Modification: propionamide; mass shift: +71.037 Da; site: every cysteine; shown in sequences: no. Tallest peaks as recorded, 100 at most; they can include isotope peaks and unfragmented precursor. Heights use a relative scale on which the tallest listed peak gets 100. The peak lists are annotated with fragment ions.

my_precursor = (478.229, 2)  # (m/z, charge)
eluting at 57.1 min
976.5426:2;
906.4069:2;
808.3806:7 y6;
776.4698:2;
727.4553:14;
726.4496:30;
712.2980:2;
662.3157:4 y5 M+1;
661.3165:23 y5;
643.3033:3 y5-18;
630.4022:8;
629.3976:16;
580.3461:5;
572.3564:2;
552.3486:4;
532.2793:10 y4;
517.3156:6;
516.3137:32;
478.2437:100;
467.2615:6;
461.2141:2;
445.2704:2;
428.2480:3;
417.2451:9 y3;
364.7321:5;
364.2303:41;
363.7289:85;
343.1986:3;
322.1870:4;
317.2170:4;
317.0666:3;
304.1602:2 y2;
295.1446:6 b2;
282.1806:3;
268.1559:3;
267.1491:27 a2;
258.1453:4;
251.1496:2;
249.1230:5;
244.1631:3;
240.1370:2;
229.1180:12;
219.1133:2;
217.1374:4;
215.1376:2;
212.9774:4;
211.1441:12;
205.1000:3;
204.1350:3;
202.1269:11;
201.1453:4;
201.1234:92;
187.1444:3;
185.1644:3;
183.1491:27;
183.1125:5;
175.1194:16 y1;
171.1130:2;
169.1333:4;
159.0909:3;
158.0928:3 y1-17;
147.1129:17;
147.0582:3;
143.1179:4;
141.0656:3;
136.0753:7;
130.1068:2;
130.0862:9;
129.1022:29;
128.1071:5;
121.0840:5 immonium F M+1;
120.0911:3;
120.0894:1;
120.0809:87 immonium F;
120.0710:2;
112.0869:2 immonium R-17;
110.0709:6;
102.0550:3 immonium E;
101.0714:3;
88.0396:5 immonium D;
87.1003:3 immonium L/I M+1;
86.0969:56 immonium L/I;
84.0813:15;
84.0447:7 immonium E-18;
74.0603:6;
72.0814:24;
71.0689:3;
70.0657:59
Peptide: FFEDLER (prob. 99%)
Calculated mass: 954.4447 Da | Explained intensity: 26% | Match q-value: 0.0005 | Protein: Rho guanine nucleotide exchange factor 16 (ARHGEF16, A0AAF6DLE6) | Organism: Bos taurus
Further peaks fit a co-eluting peptide: DLPLAQGIK [z=2] - y1 147.1129, b2 229.1180, y3 317.2170, y5 516.3137, y6 629.3976, y7 726.4496

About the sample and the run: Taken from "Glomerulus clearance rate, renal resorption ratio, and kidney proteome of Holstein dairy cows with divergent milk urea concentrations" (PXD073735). The biological source of the sample is Bos taurus. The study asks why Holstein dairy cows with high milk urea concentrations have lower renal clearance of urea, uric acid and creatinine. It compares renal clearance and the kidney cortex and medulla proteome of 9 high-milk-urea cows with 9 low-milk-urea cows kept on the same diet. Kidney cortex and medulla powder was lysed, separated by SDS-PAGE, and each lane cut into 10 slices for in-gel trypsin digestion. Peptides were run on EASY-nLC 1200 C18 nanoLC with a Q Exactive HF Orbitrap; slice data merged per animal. Sample details: strain: German Holstein; material: kidney cortex and medulla; medium: total mixed ration, 15% crude protein. Proteolysis: trypsin. Analysis was carried out on Q Exactive HF.